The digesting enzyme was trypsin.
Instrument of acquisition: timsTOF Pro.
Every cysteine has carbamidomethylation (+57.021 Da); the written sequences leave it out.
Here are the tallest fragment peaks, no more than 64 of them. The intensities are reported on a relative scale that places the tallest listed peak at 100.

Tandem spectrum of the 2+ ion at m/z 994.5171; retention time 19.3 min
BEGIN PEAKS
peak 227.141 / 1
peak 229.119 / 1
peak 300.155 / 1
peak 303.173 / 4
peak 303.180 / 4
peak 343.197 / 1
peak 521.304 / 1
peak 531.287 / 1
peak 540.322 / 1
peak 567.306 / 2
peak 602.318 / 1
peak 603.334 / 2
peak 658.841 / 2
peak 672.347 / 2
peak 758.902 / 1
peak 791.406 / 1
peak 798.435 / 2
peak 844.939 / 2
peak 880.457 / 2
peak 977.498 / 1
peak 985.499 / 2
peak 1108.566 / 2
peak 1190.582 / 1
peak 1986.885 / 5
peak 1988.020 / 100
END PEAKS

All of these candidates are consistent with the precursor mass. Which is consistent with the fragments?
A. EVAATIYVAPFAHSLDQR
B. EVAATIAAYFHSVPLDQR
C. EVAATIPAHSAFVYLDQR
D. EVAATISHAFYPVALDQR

Candidate D.

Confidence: 0.99
Interpreted peaks:
  303.180 y2
  531.287 y4
  602.318 y5
  798.435 y7
  1108.566 y9
  658.841 y11^2
  758.902 y13^2
  844.939 y15^2
  229.119 b2
  300.155 b3
  672.347 b7
  880.457 b9
  1190.582 b11
  567.306 b6-H2O
  791.406 b8-H2O
  985.499 precursor-H2O^2
  1988.020 precursor
  343.197 internal VAAT